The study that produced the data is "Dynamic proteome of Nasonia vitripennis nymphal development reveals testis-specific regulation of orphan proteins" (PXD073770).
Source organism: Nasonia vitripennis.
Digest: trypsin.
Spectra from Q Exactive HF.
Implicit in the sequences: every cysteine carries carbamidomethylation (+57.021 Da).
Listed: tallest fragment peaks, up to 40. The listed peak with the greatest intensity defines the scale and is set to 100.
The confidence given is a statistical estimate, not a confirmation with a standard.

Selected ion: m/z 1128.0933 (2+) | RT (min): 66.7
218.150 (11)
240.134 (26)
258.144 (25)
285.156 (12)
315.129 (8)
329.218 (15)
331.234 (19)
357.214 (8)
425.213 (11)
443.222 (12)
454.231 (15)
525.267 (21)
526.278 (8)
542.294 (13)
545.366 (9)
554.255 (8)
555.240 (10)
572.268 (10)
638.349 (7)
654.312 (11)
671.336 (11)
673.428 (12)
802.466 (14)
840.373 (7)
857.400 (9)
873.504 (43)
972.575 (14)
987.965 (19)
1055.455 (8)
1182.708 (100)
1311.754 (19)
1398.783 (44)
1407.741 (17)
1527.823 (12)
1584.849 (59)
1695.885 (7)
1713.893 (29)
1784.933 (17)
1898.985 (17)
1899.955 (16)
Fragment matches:
218.150  y2
331.234  y3
545.366  y5
673.428  y6
802.466  y7
873.504  y8
972.575  y9
1182.708  y11
1311.754  y12
1398.783  y13
1527.823  y14
1584.849  y15
1713.893  y16
1784.933  y17
1898.985  y18
258.144  b3
357.214  b4
542.294  b6
671.336  b7
857.400  b9
1695.885  y16-H2O
240.134  b3-H2O
454.231  b5-NH3
525.267  b6-NH3
654.312  b7-NH3
840.373  b9-NH3
1055.455  b11-H2O
329.218  a4
285.156  AVN internal
315.129  NAE internal
638.349  PLVAEQ internal
Suggested sequence: VSAVNAEGESEPLVAEQTIIAK (prob. 99%)
Modifications: none
Chemical formula: C97H163N25O36
Monoisotopic mass: 2254.1693 Da
Precursor mass error: +1.2 ppm
Share of listed intensity explained: 85%
Cleavages seen: 16 of 21
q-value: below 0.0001
Order not fixed by the main ion series: V1-A3, P12-L13, T18-I19, A21-K22